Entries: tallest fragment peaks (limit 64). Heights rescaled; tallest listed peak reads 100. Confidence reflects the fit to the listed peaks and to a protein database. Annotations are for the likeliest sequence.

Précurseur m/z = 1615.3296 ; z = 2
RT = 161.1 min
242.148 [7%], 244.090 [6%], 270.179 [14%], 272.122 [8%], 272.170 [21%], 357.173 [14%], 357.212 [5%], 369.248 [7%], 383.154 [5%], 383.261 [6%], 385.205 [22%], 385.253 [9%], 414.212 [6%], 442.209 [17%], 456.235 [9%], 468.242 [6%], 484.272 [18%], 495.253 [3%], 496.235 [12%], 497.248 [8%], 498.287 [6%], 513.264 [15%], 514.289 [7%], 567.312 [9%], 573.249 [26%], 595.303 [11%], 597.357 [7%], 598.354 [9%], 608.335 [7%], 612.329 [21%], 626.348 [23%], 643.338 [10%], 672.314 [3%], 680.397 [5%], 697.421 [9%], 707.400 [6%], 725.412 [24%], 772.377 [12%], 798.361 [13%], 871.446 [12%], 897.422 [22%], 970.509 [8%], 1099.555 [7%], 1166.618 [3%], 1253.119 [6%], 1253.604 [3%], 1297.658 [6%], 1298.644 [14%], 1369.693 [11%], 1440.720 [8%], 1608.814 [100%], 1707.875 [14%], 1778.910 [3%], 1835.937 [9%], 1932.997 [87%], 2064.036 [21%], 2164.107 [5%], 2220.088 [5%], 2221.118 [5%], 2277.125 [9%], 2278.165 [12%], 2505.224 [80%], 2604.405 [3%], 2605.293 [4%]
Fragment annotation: b2+ at 242.148, int. QD at 244.090, int. VGL at 270.179, int. DVG at 272.122, y2+ at 272.170, b3+ at 357.173, int. VGLV at 369.248, int. DVGL at 385.205, y3+ at 385.253, int. PMGGV at 442.209, b4+ at 456.235, b5-H2O+ at 495.253, b5-NH3+ at 496.235, b5+ at 513.264, y4+ at 514.289, int. PMGGVM at 573.249, a6+ at 598.354, b6-H2O+ at 608.335, b6+ at 626.348, y5+ at 643.338, a7+ at 697.421, b7-H2O+ at 707.400, b7+ at 725.412, y6+ at 772.377, y7+ at 871.446, y8+ at 970.509, y9+ at 1099.555, b12+ at 1166.618, y25++ at 1253.119, b13+ at 1297.658, y11+ at 1298.644, y12+ at 1369.693, y13+ at 1440.720, y15+ at 1608.814, y16+ at 1707.875, y17+ at 1778.910, y18+ at 1835.937, y19+ at 1932.997, y20+ at 2064.036, y22+ at 2220.088, y23+ at 2277.125, y25+ at 2505.224
Putative IDs:
1. IQDVGLVPMGGVMPGAVPAAAAQEVVEEEIPR [high, 99%]
Modified residues: none; Molecular formula: C141H233N37O45S2; Theoretical neutral mass: 3228.6523 Da; Explained intensity: 79%; Backbone bonds with an ion: 25 of 31; Residues whose order the peaks leave open: I1-Q2, P8-M9, G11-V12, P18-A19, A22-Q23, P31-R32

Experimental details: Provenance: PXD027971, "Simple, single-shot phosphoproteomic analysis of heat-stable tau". Organisms in this study: Macaca mulatta and Rattus norvegicus. Sample conditions: material: dorsolateral prefrontal cortex; time: 25.3 years of age; age group: aged; extract: heat-stable fraction, total lysate (unenriched). Digest: trypsin. Mass spectrometer: Q Exactive.